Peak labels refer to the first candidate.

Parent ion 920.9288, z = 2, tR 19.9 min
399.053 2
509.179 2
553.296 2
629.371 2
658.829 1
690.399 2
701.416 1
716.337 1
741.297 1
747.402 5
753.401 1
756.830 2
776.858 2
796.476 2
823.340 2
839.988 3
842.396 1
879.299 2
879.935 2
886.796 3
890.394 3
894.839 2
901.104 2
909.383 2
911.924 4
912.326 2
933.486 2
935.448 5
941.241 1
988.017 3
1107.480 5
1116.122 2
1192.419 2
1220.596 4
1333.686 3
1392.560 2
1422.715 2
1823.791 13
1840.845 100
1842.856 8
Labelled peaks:
658.83: y13-NH3^2+
716.34: b7-H2O
747.40: y8
911.92: prec-H2O^2+
1220.60: y12
1333.69: y13
1392.56: b14-H2O
1840.85: prec
Peptide candidates:
1. GTM[+15.9949]DSILC[+71.0371]GEGSTANVAK - speculative, 35%

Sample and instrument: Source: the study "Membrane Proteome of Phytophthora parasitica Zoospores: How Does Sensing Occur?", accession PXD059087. Sample species: Phytophthora nicotianae. Flagella and cell bodies separated, membrane proteins enriched (Mem-PER kit), SDS-PAGE gel bands trypsin-digested, C18 desalted; nanoElute C18 Aurora column, timsTOF Pro, positive DDA-PASEF, PEAKS label-free quantification. Sample conditions: material: zoospore flagella membrane fraction; time: zoospore stage; medium: V8 liquid medium, then 2% water agar for 7 days, zoospores released in water; extract: membrane-enriched (Mem-PER), SDS-PAGE gel band in-gel tryptic digest. Digestion protease: trypsin. Acquisition was done on timsTOF Pro.